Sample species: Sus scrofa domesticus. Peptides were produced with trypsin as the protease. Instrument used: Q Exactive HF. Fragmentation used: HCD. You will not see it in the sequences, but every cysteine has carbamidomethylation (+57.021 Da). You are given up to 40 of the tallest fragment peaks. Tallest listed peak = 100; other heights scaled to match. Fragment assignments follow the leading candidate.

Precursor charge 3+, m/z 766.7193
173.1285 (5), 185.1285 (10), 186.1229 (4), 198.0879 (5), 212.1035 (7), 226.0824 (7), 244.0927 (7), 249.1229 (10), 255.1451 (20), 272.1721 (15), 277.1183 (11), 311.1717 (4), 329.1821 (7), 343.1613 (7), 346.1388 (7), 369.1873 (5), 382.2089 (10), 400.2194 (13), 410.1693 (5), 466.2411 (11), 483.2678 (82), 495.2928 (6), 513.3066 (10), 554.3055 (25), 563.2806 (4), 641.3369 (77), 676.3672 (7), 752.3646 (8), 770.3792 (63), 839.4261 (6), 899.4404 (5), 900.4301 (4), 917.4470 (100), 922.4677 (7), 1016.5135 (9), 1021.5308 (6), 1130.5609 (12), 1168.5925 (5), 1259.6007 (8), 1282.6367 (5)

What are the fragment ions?
185.1285 b2
212.1035 int. PN
226.0824 int. EN-H2O
244.0927 int. EN
249.1229 int. FE-CO
255.1451 y2-NH3
272.1721 y2
277.1183 int. FE
311.1717 b4-H2O
329.1821 b4
343.1613 int. VEN
369.1873 y3-NH3
382.2089 b5-H2O
400.2194 b5
466.2411 y4-NH3
483.2678 y4
495.2928 b6-H2O
513.3066 b6
554.3055 y5
641.3369 y6
676.3672 b7
752.3646 y7-H2O
770.3792 y7
839.4261 b8
899.4404 y8-H2O
900.4301 y8-NH3
917.4470 y8
922.4677 b9-H2O
1016.5135 y9
1021.5308 b10-H2O
1130.5609 y10
1168.5925 b11
1259.6007 y11
1282.6367 b12

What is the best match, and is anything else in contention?
ALGSAIYYTVENVFESAPNPR, 99%

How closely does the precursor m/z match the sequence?
The theoretical value, m/z 766.7182, yields a relative error of +1.4 ppm.